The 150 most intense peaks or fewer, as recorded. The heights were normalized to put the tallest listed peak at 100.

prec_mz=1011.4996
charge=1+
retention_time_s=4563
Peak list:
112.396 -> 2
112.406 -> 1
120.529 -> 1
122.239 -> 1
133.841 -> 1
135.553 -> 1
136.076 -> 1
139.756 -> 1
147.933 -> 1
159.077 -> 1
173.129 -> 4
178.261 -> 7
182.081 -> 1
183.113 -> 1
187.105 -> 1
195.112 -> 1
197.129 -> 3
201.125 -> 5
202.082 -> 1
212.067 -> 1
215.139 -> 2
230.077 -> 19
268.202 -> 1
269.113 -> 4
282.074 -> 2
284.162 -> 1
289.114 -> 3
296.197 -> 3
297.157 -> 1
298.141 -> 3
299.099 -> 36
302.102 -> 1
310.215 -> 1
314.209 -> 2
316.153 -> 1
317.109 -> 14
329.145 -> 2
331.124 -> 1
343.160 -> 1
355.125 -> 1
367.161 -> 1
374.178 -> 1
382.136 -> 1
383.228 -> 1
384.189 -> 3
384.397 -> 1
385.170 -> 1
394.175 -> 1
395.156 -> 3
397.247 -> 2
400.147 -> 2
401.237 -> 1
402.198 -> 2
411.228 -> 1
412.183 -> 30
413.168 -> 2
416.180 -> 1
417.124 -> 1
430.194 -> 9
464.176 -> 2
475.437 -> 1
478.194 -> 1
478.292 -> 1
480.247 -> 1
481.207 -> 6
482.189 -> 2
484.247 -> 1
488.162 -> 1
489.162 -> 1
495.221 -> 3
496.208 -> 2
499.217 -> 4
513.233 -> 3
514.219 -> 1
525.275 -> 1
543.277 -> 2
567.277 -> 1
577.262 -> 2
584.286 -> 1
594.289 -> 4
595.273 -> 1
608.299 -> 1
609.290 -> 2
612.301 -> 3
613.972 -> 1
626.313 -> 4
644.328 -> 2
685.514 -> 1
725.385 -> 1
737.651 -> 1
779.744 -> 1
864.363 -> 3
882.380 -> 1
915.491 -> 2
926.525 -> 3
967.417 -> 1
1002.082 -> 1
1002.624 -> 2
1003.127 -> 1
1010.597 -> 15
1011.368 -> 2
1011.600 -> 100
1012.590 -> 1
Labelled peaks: 182.081: y1+, 269.113: y2+, 230.077: b2+, 317.109: b3+, 430.194: b4+, 543.277: b5+, 644.328: b6+, 412.183: b4-H2O+, 413.168: b4-NH3+, 626.313: b6-H2O+, 725.385: b7-H2O+, 202.082: a2+, 289.114: a3+, 402.198: a4+, 296.197: internal SII-H2O, 298.141: internal DSI-H2O, 314.209: internal SII, 316.153: internal DSI, 401.237: internal ITVS, 136.076: immonium Y
Ranking:
1) NDSIITVSY - confident
Modifications: none; Error: +0.3 ppm; Cleavages seen: 7 of 8; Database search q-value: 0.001; Organism: Homo sapiens; Observed mass: 1010.492 Da; Residues the ladder does not order: N1-D2

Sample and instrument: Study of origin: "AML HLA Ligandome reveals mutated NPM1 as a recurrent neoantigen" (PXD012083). Taxon: Homo sapiens. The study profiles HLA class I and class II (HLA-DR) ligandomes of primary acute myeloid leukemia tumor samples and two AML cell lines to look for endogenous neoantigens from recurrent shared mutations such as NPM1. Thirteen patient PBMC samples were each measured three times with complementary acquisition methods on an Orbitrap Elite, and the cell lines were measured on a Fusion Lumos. The peptides were not produced by a protease digestion step. Fragmentation used: HCD.